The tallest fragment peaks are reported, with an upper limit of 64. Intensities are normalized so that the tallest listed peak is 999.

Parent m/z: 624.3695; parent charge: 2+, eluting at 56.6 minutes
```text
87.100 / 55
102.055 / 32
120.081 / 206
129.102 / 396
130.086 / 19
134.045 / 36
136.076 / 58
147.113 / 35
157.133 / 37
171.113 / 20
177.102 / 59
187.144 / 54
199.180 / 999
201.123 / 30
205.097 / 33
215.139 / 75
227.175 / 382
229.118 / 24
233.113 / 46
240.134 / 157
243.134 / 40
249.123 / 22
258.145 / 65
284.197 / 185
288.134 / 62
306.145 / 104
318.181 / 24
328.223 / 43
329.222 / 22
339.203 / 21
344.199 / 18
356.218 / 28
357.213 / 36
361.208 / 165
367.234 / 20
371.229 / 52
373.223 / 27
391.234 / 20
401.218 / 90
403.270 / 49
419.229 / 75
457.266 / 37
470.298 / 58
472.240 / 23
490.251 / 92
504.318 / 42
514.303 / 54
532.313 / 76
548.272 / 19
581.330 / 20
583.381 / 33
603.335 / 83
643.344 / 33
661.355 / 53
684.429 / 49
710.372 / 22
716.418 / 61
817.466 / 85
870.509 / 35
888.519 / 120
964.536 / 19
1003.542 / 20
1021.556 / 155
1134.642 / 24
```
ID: LLGFTILEKVD
Reliability: 99%
Formula: C59H98N12O17
Calculated mass: 1246.7173 Da
Precursor mass error: +5.7 ppm
Backbone bonds with an ion: 10 of 10
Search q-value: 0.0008
Protein match: CRISPR type III-A/MTUBE-associated RAMP protein Csm5 (SAMN05660923_02726, A0A1H3DPL7)
Position in protein: 175-185
Taxon: Tepidimicrobium xylanilyticum
Residues the ladder does not order: none
Fragment annotation:
102.055 imm. E
120.081 imm. F
134.045 y1+
171.113 internal LG
177.102 internal GF-CO
187.144 internal TI-CO
199.180 a2+
205.097 internal GF
215.139 internal TI
227.175 b2+
233.113 y2+
240.134 internal EK-H2O
243.134 internal LE
249.123 internal FT
258.145 internal EK
284.197 b3+
288.134 internal GFT-H2O
306.145 internal GFT
318.181 internal LGF
328.223 internal TIL
339.203 internal EKV-H2O
356.218 internal ILE
357.213 internal EKV
361.208 y3+
371.229 internal LEK
419.229 internal LGFT
457.266 internal TILE
470.298 internal LEKV
472.240 y4-H2O+
490.251 y4+
504.318 a5+
514.303 b5-H2O+
532.313 b5+
603.335 y5+
716.418 y6+
817.466 y7+
964.536 y8+
1003.542 y9-H2O+
1021.556 y9+
1134.642 y10+

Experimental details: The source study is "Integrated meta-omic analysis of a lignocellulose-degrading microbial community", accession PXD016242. Experimental condition: organism: SEM1b microbial consortium (Ruminiclostridium thermocellum, Coprothermobacter proteolyticus, Methanothermobacter thermautotrophicus and others); material: cells from culture; medium: spruce cellulose medium; time: 23 h. Proteolytic enzyme: trypsin. Peptides were fragmented with HCD and the spectra were recorded on Q Exactive.